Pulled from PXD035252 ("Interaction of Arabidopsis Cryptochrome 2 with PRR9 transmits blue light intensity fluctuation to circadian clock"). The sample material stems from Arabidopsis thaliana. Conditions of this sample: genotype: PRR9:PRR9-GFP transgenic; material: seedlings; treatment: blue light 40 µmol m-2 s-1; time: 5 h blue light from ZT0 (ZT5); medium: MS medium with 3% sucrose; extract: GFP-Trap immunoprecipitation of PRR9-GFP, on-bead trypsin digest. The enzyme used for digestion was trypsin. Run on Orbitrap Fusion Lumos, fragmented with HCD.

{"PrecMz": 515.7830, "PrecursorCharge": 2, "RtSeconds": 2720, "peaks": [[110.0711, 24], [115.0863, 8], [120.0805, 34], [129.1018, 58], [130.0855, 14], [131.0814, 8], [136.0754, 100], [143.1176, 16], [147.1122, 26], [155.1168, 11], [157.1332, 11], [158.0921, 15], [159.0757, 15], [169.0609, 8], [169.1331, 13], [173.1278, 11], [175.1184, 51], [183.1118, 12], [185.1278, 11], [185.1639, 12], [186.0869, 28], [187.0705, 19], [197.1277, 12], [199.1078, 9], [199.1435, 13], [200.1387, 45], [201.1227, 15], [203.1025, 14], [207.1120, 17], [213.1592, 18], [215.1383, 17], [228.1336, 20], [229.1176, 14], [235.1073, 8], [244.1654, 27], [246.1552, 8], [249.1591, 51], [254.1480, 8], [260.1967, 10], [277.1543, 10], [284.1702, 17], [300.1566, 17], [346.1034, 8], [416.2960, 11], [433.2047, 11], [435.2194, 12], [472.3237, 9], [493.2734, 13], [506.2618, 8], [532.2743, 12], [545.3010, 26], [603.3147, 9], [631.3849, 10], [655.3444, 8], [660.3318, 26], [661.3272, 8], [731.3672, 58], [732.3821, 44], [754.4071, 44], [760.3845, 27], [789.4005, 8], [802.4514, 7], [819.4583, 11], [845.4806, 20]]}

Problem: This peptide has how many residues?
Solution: It contains 8 residues.

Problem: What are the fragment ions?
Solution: y1 = 147.1122; y2 = 284.1702; y5 = 655.3444; y6 = 754.4071; b2 = 277.1543; y1-H2O = 129.1018; y1-NH3 = 130.0855; a2 = 249.1591; imm. H = 110.0711; imm. Y = 136.0754

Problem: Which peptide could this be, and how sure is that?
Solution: YIVELEHK [95%]

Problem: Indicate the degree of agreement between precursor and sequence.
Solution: We calculate m/z 515.7820, so the error is +1.9 ppm.

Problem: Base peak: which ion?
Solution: m/z: 136.0754 | Ion: imm. Y | Description: the immonium ion of tyrosine

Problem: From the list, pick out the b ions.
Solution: b2.